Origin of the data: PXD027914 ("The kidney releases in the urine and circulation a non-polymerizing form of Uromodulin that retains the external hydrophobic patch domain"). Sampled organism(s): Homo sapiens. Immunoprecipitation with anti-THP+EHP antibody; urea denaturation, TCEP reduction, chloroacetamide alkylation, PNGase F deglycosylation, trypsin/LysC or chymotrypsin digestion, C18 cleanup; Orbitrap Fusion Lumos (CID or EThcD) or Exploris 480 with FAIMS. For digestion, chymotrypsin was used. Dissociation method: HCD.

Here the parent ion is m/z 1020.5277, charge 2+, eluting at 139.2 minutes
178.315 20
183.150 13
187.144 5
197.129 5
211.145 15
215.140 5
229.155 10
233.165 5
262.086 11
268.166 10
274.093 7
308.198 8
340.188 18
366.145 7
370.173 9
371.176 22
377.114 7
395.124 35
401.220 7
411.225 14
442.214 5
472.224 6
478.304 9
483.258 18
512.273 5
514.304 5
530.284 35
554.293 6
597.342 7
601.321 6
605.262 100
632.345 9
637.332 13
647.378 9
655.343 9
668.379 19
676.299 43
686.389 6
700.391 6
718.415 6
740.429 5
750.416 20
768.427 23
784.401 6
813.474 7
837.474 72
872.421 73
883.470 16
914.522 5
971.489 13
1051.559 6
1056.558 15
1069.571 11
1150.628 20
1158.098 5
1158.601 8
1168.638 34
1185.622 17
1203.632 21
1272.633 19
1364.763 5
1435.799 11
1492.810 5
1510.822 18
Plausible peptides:
- LTAPGSQLPGFVPVAPIC(cam)TD: 0.90
Modifications: carbamidomethylation on C18; Theoretical neutral mass: 2039.0398 Da; Intensity explained: 60%; Bond coverage: 8 of 19; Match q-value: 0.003; Source protein: Putative protein-lysine deacylase ABHD14B (ABHD14B, Q96IU4); Position in protein: 121-140; Protein's organism: Homo sapiens; Stretches of unproven order: L1-T2, A3-Q7, P9-F11, P13-V14, P16-I17, C18-D20
Labelled peaks: 395.124 = y3, 605.262 = y5, 676.299 = y6, 872.421 = y8, 971.489 = y9, 1272.633 = y12, 215.140 = b2, 655.343 = b7, 768.427 = b8, 1069.571 = b11, 1168.638 = b12, 1364.763 = b14, 1435.799 = b15, 377.114 = y3-H2O, 197.129 = b2-H2O, 268.166 = b3-H2O, 637.332 = b7-H2O, 750.416 = b8-H2O, 1051.559 = b11-H2O, 1150.628 = b12-H2O, 187.144 = a2, 740.429 = a8, 183.150 = int. LP-CO, 211.145 = int. LP, 262.086 = int. C(cam)T, 370.173 = int. PGSQ, 371.176 = int. PIC(cam), 401.220 = int. PGFV, 442.214 = int. APIC(cam), 472.224 = int. PIC(cam)T, 478.304 = int. PVAPI, 483.258 = int. PGSQL, 597.342 = int. PGFVPV